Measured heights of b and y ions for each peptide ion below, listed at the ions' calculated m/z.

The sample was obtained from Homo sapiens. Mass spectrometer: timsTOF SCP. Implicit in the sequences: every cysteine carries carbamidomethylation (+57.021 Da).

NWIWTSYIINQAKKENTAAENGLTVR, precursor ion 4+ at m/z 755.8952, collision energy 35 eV
273.174 / 100 y5^2+; 301.130 / 76 b2; 375.235 / 20 y3; 414.214 / 64 b3; 516.278 / 50 y10^2+; 545.341 / 52 y5; 600.293 / 67 b4; 659.383 / 45 y6
701.868 / 42 y13^2+; 788.426 / 29 y7; 801.434 / 71 y15^2+; 809.922 / 62 b13^2+; 859.463 / 20 y8; 922.485 / 55 y17^2+; 930.500 / 43 y9; 979.027 / 59 y18^2+
1031.548 / 9 y10; 1064.520 / 19 b8; 1211.140 / 52 y22^2+

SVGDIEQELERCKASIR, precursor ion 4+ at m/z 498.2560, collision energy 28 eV
375.235 / 31 y3; 445.753 / 74 y7^2+; 446.272 / 23 y4; 472.240 / 31 b5; 510.274 / 41 y8^2+; 566.816 / 100 y9^2+; 574.367 / 38 y5; 631.338 / 62 y10^2+
695.367 / 75 y11^2+; 734.398 / 19 y6; 759.888 / 57 y12^2+; 816.430 / 56 y13^2+

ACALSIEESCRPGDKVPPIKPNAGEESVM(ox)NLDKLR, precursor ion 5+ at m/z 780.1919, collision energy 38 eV
232.075 / 100 b2; 303.112 / 47 b3; 416.298 / 51 y3; 503.228 / 35 b5; 531.325 / 91 y4; 546.297 / 60 y9^2+; 644.409 / 50 y5; 758.452 / 23 y6
844.917 / 28 y15^2+; 905.487 / 44 y7; 1014.033 / 59 y18^2+

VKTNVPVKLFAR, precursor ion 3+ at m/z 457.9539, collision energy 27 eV
228.171 / 19 b2; 317.705 / 17 y5^2+; 320.195 / 41 b6^2+; 367.240 / 20 y6^2+; 393.224 / 78 y3; 415.766 / 33 y7^2+; 443.261 / 53 b4; 465.300 / 24 y8^2+
506.309 / 100 y4; 522.322 / 39 y9^2+; 542.330 / 15 b5; 572.846 / 21 y10^2+; 599.371 / 15 b11^2+; 634.404 / 66 y5; 636.893 / 36 y11^2+; 639.382 / 21 b6
733.472 / 18 y6; 738.451 / 14 b7; 830.525 / 92 y7; 929.593 / 17 y8; 1043.636 / 7 y9

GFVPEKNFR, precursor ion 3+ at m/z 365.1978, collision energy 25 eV
347.188 / 47 y5^2+; 395.714 / 100 y6^2+; 436.230 / 62 y3; 460.237 / 66 b8^2+; 564.325 / 90 y4; 693.368 / 40 y5; 790.421 / 60 y6

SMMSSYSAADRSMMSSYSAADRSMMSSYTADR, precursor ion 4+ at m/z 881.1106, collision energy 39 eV
219.080 / 62 b2; 350.120 / 55 b3; 361.183 / 82 y3; 437.152 / 83 b4; 625.294 / 32 y5; 637.761 / 100 b12^2+; 687.248 / 48 b6; 710.303 / 31 y12^2+
745.822 / 71 y13^2+; 774.280 / 26 b7; 799.358 / 20 y7; 824.856 / 64 y15^2+; 845.317 / 26 b8; 930.399 / 42 y8; 949.904 / 50 y17^2+; 993.420 / 76 y18^2+
1058.940 / 34 y19^2+; 1061.439 / 35 y9; 1148.471 / 23 y10

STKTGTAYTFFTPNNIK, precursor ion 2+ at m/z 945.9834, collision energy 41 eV
585.336 / 75 y5; 686.383 / 39 y6; 833.452 / 100 y7; 980.520 / 67 y8; 1244.631 / 38 y10

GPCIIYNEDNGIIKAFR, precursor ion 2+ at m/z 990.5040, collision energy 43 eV
315.112 / 100 b3; 322.187 / 49 y2; 393.224 / 57 y3; 428.196 / 16 b4; 521.319 / 14 y4; 541.280 / 33 b5; 634.404 / 62 y5